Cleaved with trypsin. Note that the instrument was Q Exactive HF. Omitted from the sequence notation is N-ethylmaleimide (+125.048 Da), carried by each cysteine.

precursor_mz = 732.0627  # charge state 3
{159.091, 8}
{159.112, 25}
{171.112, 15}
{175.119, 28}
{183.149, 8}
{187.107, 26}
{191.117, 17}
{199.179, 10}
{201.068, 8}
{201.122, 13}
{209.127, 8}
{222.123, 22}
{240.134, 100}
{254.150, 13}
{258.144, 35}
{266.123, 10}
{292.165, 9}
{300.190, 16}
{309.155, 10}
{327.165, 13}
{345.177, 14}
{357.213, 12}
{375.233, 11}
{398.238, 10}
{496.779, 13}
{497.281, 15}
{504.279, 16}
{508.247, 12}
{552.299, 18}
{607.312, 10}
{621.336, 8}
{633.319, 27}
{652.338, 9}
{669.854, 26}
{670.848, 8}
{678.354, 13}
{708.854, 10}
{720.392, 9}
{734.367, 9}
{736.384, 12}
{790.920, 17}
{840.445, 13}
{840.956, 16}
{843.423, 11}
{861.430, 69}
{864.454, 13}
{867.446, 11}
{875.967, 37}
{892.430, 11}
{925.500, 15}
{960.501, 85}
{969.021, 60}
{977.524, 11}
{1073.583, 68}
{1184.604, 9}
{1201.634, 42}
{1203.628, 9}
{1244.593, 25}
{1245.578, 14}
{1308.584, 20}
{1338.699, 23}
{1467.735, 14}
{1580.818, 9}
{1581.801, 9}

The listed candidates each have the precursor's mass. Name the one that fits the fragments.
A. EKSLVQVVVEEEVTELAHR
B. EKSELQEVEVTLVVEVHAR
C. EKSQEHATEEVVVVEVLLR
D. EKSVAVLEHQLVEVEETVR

D fits best.

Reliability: very high
Marked peaks: 159.112 = internal-SV-CO; 171.112 = internal-VA; 175.119 = y1; 187.107 = internal-SV; 201.122 = internal-TV; 240.134 = b2-H2O; 258.144 = b2; 266.123 = internal-HQ; 327.165 = b3-H2O; 345.177 = b3; 357.213 = internal-SVAV; 375.233 = y3; 497.281 = b9²⁺; 504.279 = y4; 508.247 = internal-LEHQ; 552.299 = b10-H2O²⁺; 633.319 = y5; 669.854 = y11²⁺; 734.367 = y12²⁺; 790.920 = y13²⁺; 840.445 = y14²⁺; 843.423 = y7-H2O; 861.430 = y7; 867.446 = y15-NH3²⁺; 875.967 = y15²⁺; 925.500 = y16²⁺; 960.501 = y8; 969.021 = y17²⁺; 1073.583 = y9; 1184.604 = y10-NH3; 1201.634 = y10; 1338.699 = y11; 1467.735 = y12; 1580.818 = y13